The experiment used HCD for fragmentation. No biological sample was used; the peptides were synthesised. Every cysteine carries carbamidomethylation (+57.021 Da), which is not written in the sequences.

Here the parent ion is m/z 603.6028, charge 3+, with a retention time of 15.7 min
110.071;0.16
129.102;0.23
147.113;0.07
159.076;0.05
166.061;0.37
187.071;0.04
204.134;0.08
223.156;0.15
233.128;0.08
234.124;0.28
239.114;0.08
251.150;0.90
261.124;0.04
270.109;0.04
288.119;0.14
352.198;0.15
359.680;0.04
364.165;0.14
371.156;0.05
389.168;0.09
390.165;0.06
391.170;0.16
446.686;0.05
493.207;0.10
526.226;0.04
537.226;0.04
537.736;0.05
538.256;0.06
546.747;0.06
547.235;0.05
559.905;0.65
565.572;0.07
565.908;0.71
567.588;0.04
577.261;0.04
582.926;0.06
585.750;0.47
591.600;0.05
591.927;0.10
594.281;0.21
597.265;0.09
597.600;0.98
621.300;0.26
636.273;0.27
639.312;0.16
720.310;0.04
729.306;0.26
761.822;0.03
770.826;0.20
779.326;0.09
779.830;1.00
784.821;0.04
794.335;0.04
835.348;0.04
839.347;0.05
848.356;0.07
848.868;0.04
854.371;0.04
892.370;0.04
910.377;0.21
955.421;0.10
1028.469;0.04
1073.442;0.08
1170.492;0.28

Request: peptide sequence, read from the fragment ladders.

The precursor appears at m/z 603.6028 with charge 3+; its neutral mass is 1807.787 Da.

y ions read from the C-terminal end; the starting point is water plus a proton (19.018):
y1 147.113: +128.095 = K
y2 204.134: +57.021 = G
y3 364.165: +160.031 = C(+57.02)
y4 493.207: +129.042 = E
y5 621.300: +128.093 = K
y7 910.377: +289.077 = maybe C(+57.02) + E; order not shown
y8 1073.442: +163.065 = Y
y9 1170.492: +97.050 = P
Last y -> MH+ (whole peptide): 638.30 = an unresolved gap

Start at 1.007 (a proton) and follow the b series from the N-terminus:
b2 251.150: +250.143 = maybe H + L/I; order not shown
b3 352.198: +101.048 = T
b 639.312: +287.114 = maybe T + W; order not shown
b 1028.469: +389.157 = an unresolved gap

Between the cleavages of b 1028.469 and y 910.377, by the precursor mass: 129.04 = E
Between the cleavages of b 1028.469 and y 621.300, by the precursor mass: 160.03 = C(+57.02)

Reading, N- to C-terminus: [250.143 Da]T[287.114 Da]PYECKECGK (unresolved stretches are given as masses).

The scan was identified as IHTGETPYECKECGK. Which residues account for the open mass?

- IH: calculated 250.143, observed 250.143
- GET: calculated 287.112, observed 287.114
Its calculated mass is 1807.787 Da, and the precursor gives 1807.787.

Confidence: 0.99
Matched peaks:
- 147.11: y1
- 204.13: y2
- 364.17: y3
- 493.21: y4
- 621.30: y5
- 391.17: y6^2
- 910.38: y7
- 1073.44: y8
- 537.23: y8^2
- 1170.49: y9
- 585.75: y9^2
- 636.27: y10^2
- 729.31: y12^2
- 779.83: y13^2
- 848.36: y14^2
- 565.91: y14^3
- 251.15: b2
- 352.20: b3
- 639.31: b6
- 1028.47: b9
- 129.10: y1-H2O
- 892.37: y7-H2O
- 446.69: y7-H2O^2
- 770.83: y13-H2O^2
- 839.35: y14-H2O^2
- 359.68: b7-H2O^2
- 794.34: b13-H2O^2
- 223.16: a2
- 597.60: precursor-H2O^3
- 159.08: int(TG)
- 187.07: int(GE)
- 233.13: int(PY-CO)
- 239.11: int(HT)
- 261.12: int(PY)
- 270.11: int(TGE-H2O)
- 288.12: int(TGE)
- 389.17: int(TGET)
- 390.17: int(PYE)
- 110.07: Imm-H